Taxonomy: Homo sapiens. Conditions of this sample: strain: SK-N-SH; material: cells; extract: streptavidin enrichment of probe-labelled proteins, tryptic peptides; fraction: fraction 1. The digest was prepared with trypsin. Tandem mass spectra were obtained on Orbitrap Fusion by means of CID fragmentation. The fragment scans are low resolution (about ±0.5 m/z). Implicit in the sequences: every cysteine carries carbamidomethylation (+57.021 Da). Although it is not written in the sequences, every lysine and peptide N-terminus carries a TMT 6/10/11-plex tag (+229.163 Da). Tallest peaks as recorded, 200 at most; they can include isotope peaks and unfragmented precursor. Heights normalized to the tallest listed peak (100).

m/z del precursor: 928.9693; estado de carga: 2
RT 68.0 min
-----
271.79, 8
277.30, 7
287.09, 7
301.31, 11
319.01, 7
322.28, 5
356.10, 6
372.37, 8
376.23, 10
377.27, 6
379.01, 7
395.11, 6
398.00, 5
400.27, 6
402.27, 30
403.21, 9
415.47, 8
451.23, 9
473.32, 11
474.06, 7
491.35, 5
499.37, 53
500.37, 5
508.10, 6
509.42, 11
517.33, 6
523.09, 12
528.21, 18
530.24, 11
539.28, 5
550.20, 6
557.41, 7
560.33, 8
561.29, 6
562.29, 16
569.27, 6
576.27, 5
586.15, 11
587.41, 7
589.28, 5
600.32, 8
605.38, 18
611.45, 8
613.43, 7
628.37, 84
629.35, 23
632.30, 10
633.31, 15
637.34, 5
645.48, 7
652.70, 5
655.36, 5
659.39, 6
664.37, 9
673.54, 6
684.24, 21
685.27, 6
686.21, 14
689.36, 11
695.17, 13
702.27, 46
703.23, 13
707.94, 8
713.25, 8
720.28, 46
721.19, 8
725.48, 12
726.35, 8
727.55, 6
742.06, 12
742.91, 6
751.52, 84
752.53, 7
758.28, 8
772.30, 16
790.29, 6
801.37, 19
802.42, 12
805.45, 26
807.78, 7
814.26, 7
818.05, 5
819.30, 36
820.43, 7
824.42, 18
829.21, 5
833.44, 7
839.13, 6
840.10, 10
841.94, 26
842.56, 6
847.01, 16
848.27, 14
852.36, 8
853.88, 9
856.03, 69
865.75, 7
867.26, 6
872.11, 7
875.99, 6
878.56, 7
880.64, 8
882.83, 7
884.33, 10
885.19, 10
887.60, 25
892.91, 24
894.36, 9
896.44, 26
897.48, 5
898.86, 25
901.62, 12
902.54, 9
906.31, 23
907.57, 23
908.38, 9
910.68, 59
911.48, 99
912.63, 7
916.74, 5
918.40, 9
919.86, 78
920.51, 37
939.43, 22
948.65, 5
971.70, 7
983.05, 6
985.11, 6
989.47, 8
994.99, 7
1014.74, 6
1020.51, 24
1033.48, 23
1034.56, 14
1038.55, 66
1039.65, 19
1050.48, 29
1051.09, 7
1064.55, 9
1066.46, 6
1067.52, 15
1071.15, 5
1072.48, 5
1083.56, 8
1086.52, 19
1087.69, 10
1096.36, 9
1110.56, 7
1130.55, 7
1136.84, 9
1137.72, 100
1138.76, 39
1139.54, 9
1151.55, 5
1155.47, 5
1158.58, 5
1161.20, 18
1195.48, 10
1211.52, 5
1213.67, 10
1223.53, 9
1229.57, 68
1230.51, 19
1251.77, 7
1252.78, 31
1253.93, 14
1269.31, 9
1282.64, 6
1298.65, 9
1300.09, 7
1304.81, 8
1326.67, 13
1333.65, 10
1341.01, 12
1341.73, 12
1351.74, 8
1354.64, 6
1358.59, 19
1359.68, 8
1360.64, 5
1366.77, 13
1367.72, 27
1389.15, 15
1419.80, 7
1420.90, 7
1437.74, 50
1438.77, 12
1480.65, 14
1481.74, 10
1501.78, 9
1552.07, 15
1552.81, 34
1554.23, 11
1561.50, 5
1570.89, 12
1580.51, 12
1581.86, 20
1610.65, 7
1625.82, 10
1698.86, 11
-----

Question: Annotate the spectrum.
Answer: y5 = 491.35, y6 +N = 605.38, y7 +D = 720.28, y8 +V = 819.30, y9 +V = 918.40, y10 +D = 1033.48, y12 +PV = 1229.57, y13 +E = 1358.59, y15 +LV = 1570.89, b2 +GL = 400.27, b3 +V = 499.37, b4 +E = 628.37, b5 +P = 725.48, b6 +V = 824.42, b7 +D = 939.43, b8 +V = 1038.55, b9 +V = 1137.72, b10 +D = 1252.78, b11 +N = 1366.77, b12 +A = 1437.74, b13 +D = 1552.81, y7-H2O = 702.27, y8-H2O = 801.37, y12-H2O = 1211.52, b8-H2O = 1020.51, b12-H2O = 1419.80, a2 = 372.37, a4 = 600.32, a14 = 1581.86, precursor-H2O²⁺ = 919.86, b3 13C = 500.37, b4 13C = 629.35, y7 13C = 721.19, y8-H2O 13C = 802.42, y8 13C = 820.43, y10 13C = 1034.56, b8 13C = 1039.65, b9 13C = 1138.76, y12 13C = 1230.51, b10 13C = 1253.93, y13 13C = 1359.68, b12 13C = 1438.77

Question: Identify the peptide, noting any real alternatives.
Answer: GLVEPVDVVDNADGTQ
Reliability: 0.99
Also possible: none found

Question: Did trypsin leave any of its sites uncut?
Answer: It has none.

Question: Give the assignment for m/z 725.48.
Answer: m/z 725.48 is labelled b5, which refers to the first 5 residues (GLVEP), charge 1+.